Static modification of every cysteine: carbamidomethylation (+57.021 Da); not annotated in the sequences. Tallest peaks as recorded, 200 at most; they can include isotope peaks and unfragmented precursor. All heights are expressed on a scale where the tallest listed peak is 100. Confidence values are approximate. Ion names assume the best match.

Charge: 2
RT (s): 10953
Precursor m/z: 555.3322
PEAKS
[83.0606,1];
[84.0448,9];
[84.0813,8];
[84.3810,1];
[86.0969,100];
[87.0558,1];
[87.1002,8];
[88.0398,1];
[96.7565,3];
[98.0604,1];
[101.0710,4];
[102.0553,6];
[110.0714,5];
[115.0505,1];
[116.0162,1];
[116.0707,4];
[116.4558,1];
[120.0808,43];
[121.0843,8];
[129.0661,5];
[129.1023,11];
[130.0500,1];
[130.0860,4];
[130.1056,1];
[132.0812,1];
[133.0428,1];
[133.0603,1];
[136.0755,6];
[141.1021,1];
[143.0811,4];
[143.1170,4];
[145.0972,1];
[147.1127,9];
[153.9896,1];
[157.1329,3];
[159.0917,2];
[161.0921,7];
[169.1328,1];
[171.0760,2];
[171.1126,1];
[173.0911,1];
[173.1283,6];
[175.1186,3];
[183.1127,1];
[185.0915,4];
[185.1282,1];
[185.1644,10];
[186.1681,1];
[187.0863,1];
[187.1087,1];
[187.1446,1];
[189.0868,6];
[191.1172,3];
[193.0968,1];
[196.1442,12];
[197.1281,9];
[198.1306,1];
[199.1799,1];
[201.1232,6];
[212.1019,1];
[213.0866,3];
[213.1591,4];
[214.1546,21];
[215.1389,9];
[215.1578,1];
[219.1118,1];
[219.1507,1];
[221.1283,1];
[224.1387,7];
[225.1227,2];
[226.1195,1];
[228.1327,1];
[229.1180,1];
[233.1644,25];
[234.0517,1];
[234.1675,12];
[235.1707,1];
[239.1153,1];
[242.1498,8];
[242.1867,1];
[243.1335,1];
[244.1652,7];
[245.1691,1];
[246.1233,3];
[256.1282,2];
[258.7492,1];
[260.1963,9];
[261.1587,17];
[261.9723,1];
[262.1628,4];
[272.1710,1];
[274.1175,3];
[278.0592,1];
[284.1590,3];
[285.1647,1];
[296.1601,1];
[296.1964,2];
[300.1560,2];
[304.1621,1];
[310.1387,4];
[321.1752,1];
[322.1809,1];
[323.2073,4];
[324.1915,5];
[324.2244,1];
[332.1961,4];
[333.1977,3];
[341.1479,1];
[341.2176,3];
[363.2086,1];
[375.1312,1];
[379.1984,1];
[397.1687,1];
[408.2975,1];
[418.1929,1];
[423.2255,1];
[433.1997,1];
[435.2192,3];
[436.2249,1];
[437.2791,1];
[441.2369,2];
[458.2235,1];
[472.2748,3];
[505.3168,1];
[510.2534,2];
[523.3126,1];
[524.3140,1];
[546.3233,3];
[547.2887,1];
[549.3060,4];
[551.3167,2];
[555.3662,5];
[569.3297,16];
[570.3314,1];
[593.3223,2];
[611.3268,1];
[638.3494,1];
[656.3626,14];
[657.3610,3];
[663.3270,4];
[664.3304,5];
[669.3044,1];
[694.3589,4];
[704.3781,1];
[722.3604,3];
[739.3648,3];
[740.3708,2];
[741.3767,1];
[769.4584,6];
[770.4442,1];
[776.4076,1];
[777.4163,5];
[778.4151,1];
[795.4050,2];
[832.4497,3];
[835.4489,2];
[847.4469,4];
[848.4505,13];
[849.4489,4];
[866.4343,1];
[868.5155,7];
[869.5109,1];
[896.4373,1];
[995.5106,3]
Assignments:
147.1127 y1
260.1963 y2
472.2748 y4
569.3297 y5
656.3626 y6
868.5155 y8
242.1498 b2
341.2176 b3
129.1023 y1-H2O
130.0860 y1-NH3
242.1867 y2-H2O
551.3167 y5-H2O
638.3494 y6-H2O
224.1387 b2-H2O
225.1227 b2-NH3
323.2073 b3-H2O
324.1915 b3-NH3
437.2791 b4-NH3
524.3140 b5-NH3
832.4497 b8-H2O
101.0710 a1
214.1546 a2
546.3233 precursor-H2O(2+)
310.1387 int(PPD)
397.1687 int(SPPD)
423.2255 int(PPDI)
84.0448 Q-NH3 immonium
84.0813 K-NH3 immonium
86.0969 L/I immonium
88.0398 D immonium
87.1002 L/I immonium isotope
130.1056 y1-H2O isotope
215.1578 a2 isotope
570.3314 y5 isotope
657.3610 y6 isotope
869.5109 y8 isotope
Peptide call: QIVISPPDIK
Probability correct: 99%
Chemical formula: C51H88N12O15
Precursor error: +0.6 ppm
Matched intensity: 41%
Cleavages seen: 7 of 9
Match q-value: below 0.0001
Measured neutral mass: 1108.650 Da
Order not shown by the fragments: Q1-I2, P7-D8
Probable co-eluting peptide: IFAIDINSSK/2 at m/z 554.31, with b2 261.1587, y3 321.1752, b3 332.1961, y4 435.2192, y6 663.3270, y8 847.4469

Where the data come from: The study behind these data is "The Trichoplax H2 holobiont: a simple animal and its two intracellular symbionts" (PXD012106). The analysed material came from Trichoplax sp. H2. Sample conditions: material: whole animals. Cleavage enzyme: trypsin. The measurements used Q Exactive as the mass spectrometer and HCD for fragmentation.